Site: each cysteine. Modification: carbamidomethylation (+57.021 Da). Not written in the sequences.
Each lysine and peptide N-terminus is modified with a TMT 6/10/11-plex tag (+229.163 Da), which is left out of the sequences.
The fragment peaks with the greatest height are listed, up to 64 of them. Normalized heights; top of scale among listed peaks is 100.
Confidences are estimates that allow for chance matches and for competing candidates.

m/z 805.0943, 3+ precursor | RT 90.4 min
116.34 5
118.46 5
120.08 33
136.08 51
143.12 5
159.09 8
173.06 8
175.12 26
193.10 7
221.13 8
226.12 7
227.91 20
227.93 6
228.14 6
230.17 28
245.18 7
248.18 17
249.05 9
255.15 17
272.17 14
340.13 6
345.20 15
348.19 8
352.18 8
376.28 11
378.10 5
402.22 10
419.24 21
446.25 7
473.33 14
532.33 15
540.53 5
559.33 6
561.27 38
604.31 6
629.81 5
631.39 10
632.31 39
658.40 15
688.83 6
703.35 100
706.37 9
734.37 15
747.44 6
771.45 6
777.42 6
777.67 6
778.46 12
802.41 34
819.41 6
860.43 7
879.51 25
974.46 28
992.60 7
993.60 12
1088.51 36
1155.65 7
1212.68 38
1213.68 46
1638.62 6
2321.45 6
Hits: {"DTDAAVGDNIGYITFVLFPR": "99%"}
Modified residues: only the fixed ones; Molecular formula: C108[13C]4H170N25[15N]O33; Share of listed intensity explained: 72%; From protein: Actin-related protein 2/3 complex subunit 2 (ARPC2, O15144); Neutral mass: 2412.261 Da
Matched peaks: 120.08 (immonium F); 136.08 (immonium Y); 173.06 (int. GD); 175.12 (y1); 228.14 (int. NI); 230.17 (intact tag); 255.15 (y2-NH3); 272.17 (y2); 345.20 (b1); 348.19 (int. TFV); 402.22 (y3-NH3); 419.24 (y3); 446.25 (b2); 532.33 (y4); 561.27 (b3); 604.31 (a4); 631.39 (y5); 632.31 (b4); 703.35 (b5); 778.46 (y6); 802.41 (b6); 879.51 (y7); 974.46 (b8); 992.60 (y8); 1088.51 (b9); 1155.65 (y9); 1212.68 (y10); 1213.68 (y10 M+1)

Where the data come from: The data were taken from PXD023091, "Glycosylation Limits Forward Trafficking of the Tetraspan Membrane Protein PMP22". Source organism: Homo sapiens. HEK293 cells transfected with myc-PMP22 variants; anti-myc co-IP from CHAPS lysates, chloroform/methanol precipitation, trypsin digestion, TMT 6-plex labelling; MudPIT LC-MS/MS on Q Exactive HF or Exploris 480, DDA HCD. Experimental condition: strain: HEK293; material: cell lysate; treatment: anti-myc co-immunoprecipitation (PMP22 bait); extract: anti-myc immunoprecipitate; method: TMT 6-plex, MudPIT LC-MS/MS. enzyme=trypsin. Fragmentation was done with HCD.